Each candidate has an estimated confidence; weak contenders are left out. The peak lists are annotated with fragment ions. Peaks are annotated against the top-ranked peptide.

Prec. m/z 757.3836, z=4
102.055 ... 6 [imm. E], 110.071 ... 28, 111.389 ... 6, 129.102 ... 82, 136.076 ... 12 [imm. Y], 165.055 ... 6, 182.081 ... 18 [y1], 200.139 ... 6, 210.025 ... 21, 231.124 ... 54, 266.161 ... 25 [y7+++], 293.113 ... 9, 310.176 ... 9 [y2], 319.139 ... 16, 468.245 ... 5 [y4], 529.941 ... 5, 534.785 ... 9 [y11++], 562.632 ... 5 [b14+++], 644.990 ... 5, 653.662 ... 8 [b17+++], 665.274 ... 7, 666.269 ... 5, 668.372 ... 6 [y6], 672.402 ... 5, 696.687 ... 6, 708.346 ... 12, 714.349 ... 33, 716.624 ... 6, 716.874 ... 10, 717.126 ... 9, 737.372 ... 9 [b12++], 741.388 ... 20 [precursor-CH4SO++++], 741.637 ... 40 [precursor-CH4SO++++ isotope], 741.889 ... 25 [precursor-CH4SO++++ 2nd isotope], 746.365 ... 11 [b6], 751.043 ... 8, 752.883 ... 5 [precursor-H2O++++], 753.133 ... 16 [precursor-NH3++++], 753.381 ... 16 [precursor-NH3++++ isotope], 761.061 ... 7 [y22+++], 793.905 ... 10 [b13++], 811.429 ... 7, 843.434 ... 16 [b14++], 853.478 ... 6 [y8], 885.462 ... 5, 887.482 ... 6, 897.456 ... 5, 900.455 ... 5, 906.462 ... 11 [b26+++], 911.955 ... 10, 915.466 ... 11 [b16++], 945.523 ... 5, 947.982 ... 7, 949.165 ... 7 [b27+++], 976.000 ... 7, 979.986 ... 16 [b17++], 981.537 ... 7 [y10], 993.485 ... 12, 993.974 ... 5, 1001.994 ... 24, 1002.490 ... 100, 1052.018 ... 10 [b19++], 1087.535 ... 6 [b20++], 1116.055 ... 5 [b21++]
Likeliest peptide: KQM(ox)ARDERNQSIIVSGESGAGKTVSAKY (confidence 0.90)
Monoisotopic mass: 3025.5251 Da; Precursor mass error: -6.5 ppm; Share of listed intensity explained: 40%; Cleavages seen: 14 of 27; Protein: Unconventional myosin-Va (MYO5A, Q9Y4I1); Measured neutral mass: 3025.505 Da; Order taken from the database: K1-D6, E7-I12, S15-G16, T23-V24, S25-A26

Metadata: The sample under study is from Homo sapiens. Protein digestion was performed with chymotrypsin. Instrument used: Q Exactive Plus. Fragmentation used: HCD.